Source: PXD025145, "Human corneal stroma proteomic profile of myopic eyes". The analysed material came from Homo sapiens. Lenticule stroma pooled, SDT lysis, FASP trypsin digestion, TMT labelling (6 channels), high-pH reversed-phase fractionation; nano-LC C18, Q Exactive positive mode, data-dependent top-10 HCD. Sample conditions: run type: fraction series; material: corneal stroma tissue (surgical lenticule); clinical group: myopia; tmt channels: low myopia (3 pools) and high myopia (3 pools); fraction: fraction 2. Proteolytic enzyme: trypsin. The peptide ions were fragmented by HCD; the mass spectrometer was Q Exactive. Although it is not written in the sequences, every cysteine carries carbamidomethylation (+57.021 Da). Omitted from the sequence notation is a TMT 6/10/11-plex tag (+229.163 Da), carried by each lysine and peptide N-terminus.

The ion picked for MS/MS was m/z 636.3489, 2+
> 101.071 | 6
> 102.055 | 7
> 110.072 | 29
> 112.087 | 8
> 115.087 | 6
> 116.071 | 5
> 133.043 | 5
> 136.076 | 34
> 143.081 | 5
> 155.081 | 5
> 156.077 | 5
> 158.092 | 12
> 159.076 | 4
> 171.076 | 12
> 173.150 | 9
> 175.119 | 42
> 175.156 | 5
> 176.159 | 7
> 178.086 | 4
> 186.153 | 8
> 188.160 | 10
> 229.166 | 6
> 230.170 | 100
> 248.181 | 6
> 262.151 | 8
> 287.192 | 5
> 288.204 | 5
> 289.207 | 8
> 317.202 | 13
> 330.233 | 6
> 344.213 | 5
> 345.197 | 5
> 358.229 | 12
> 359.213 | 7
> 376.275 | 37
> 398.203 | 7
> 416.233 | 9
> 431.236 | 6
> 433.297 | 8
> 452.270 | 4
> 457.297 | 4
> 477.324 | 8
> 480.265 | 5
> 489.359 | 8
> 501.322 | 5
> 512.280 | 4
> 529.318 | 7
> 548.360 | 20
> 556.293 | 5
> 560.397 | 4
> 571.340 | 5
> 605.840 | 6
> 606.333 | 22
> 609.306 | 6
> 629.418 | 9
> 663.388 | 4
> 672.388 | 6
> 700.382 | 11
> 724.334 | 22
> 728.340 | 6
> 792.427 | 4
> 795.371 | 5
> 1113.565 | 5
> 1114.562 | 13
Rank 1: SYEDATK
Posterior probability: 99%
Chemical formula: C50[13C]8H92N10[15N]2O19; Theoretical neutral mass: 1270.6811 Da; Precursor mass error: +1.7 ppm; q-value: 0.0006; Protein match: Replication protein A 70 kDa DNA-binding subunit (RPA1, P27694); Order not shown by the fragments: none
Fragment ions:
mz,ion
102.055,Imm-E
136.076,Imm-Y
230.170,cleaved tag
289.207,a1
317.202,b1
376.275,y1
452.270,a2
477.324,y2
480.265,b2
548.360,y3
609.306,b3
663.388,y4
724.334,b4
792.427,y5
795.371,b5